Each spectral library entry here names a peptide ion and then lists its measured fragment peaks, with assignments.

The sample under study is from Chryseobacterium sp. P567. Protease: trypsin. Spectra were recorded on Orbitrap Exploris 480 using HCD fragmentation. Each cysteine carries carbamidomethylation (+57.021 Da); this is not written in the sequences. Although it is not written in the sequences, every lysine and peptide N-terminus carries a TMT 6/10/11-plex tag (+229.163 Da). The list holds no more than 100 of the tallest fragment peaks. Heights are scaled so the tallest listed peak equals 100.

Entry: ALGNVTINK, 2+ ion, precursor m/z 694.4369
120.853 1
136.640 2
136.751 5
136.862 1
137.085 1
159.133 1
173.150 2
175.156 3
176.159 6
188.159 8
202.078 18
229.167 1
229.187 1
230.170 94 <cleaved tag>
271.139 2 <GNV internal>
273.212 24 <a1>
285.156 2 <LGN internal>
300.223 1
301.185 1
301.207 61 <b1>
313.244 3
330.270 3
333.192 2
356.229 2
370.300 1
372.188 2 <GNVT internal>
376.275 28 <y1>
384.223 1 <LGNV internal>
386.296 13 <a2>
414.291 34 <b2>
467.261 2
471.313 16 <b3>
473.291 4 <y2-NH3>
488.339 4
490.318 42 <y2>
514.356 2
547.326 1
557.359 7 <a4>
585.355 43 <b4>
603.402 25 <y3>
603.464 1
613.387 1
615.376 1
656.362 1
656.429 17 <a5>
660.422 1
663.419 1
671.435 2
671.927 6
672.425 12
684.424 35 <b5>
685.924 41 <parent-NH3(2+)>
704.450 49 <y4>
741.436 5
757.472 3 <a6>
767.461 6 <b6-H2O>
768.451 1 <b6-NH3>
785.376 1
785.470 35 <b6>
803.517 17 <y5>
813.502 2
817.456 2
854.526 2
870.561 4 <a7>
880.542 9 <b7-H2O>
883.510 2
898.555 23 <b7>
900.537 2 <y6-NH3>
915.583 2
917.560 13 <y6>
929.545 2
930.544 2
956.570 1 <y7-H2O>
957.556 4 <y7-NH3>
974.581 40 <y7>
984.600 2 <a8>
985.553 2
995.572 1 <b8-NH3>
1001.581 1
1002.571 1
1012.597 14 <b8>
1013.585 10
1029.627 1
1030.609 12
1070.648 3 <y8-NH3>
1071.628 1
1087.666 34 <y8>
1140.686 1
1141.677 3
1158.703 21
1184.726 1
1185.723 2
1186.720 2
1211.725 2
1212.719 10
1213.715 15
1215.725 5
1229.740 46
1230.741 100
1233.747 22
P(correct): 99%

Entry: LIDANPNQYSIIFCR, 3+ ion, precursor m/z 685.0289
110.071 3
112.087 2 <imm(R-NH3)>
115.086 3
116.070 2
120.081 10 <imm(F)>
133.043 2 <imm(C(cam))>
133.061 3
136.076 18 <imm(Y)>
139.086 2
141.066 2
158.092 3 <y1-NH3>
165.102 2
167.081 10
173.128 4 <SI-CO internal>
175.119 15 <y1>
184.108 7 <NP-CO internal>
185.092 2
186.087 2 <AN internal>
194.092 3
195.076 5
199.107 2
201.123 3 <SI internal>
202.077 8
212.103 31 <NP internal>
229.129 8
230.170 14 <cleaved tag>
243.108 4 <NQ internal>
264.134 4
292.093 3
295.139 2
308.106 4 <FC internal>
312.165 2
314.207 3 <SII internal>
315.259 7 <a1>
318.123 13 <y2-NH3>
323.135 13
335.150 7 <y2>
340.161 14 <PNQ internal>
343.254 19 <b1>
344.123 2
346.176 3
361.150 2
365.181 2
376.276 3
404.741 2
427.252 6
428.343 3 <a2>
441.176 11
453.249 2
456.338 15 <b2>
458.202 3
461.764 3
465.191 9 <y3-NH3>
475.760 6
482.218 24 <y3>
484.274 3
534.768 2 <y8-H2O(2+)>
538.190 2
539.788 3
548.303 8
555.217 2
557.348 2
571.365 59 <b3>
578.275 3 <y4-NH3>
584.397 3
588.390 2
590.299 2
595.301 32 <y4>
614.408 3 <a4>
621.322 2
627.402 8
641.414 3
642.402 41 <b4>
659.428 9
708.385 20 <y5>
711.423 14
712.501 2
713.496 2
728.450 20 <a5>
738.433 2 <b5-H2O>
739.419 5 <b5-NH3>
740.487 10
756.444 100 <b5>
795.416 56 <y6>
820.437 3
845.399 2
853.498 2 <b6>
940.461 2 <y7-H2O>
958.480 33 <y7>
967.539 8 <b7>
1068.513 2
1069.513 7 <y8-NH3>
1086.538 16 <y8>
1095.596 2 <b8>
1166.534 2
1183.554 3 <y9-NH3>
1194.522 2
1200.583 5 <y9>
1211.545 3
1297.633 2 <y10>
P(correct): 99%